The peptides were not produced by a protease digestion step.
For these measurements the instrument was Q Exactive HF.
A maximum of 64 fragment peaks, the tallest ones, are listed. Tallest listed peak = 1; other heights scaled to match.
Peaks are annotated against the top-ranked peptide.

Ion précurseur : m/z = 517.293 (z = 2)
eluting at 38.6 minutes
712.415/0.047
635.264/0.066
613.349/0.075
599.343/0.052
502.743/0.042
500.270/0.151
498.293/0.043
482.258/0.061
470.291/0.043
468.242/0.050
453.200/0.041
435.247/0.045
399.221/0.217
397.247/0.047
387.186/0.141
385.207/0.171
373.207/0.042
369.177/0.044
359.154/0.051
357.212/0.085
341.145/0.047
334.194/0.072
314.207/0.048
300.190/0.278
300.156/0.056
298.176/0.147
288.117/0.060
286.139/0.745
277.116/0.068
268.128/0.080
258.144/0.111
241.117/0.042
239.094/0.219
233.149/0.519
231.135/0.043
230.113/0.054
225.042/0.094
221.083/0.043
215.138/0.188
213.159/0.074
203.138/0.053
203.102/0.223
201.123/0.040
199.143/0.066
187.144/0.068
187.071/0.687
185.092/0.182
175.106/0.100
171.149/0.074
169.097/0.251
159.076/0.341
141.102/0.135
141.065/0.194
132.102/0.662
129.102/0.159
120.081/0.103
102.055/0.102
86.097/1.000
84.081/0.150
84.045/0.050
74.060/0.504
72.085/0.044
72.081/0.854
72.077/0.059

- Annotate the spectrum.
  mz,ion
72.08,Imm-V
74.06,Imm-T
84.05,Imm-E-H2O
86.10,Imm-L/I
102.06,Imm-E
132.10,y1
159.08,a2
171.15,internal VV-CO
175.11,internal TT-CO
185.09,internal TT-H2O
187.07,b2
199.14,internal VV
203.10,internal TT
213.16,internal VL
215.14,y2-H2O
233.15,y2
258.14,a3
268.13,b3-H2O
286.14,b3
314.21,internal VLT
334.19,y3
357.21,a4
385.21,b4
435.25,y4
498.29,b5
599.34,b6

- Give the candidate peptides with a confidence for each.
  1) GEVVLTTTTL (prob. 0.99)

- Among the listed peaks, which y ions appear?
  y1, y2, y3 and y4.